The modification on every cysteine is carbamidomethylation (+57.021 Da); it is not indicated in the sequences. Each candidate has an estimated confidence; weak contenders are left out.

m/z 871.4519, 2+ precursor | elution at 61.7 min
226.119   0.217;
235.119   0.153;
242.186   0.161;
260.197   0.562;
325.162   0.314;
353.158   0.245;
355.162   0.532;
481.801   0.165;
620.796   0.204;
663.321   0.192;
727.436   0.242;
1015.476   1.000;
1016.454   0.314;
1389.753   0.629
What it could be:
1. GASHPHTAQQPQELKI (very likely, 90%)
Modifications: none | Chemical formula: C75H120N24O24 | Theoretical neutral mass: 1740.8907 Da | Precursor mass error: -0.9 ppm | Intensity explained: 90% | Cleavages seen: 4 of 15 | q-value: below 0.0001
Fragment assignments:
- 260.197: y2
- 727.436: y6
- 1389.753: y12
- 353.158: b4
- 1015.476: b10
- 620.796: b12 2+
- 242.186: y2-H2O
- 325.162: a4
- 226.119: int. QP
- 235.119: int. HP
- 355.162: int. PQE
- 663.321: int. PHTAQQ

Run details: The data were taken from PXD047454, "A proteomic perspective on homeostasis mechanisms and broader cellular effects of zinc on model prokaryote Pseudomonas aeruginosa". The specimen is from Pseudomonas aeruginosa PAO1. The sample: material: cells; medium: M9 minimal medium; time: 16 h (mid-log phase). Proteolytic enzyme: trypsin. Recorded on Q Exactive.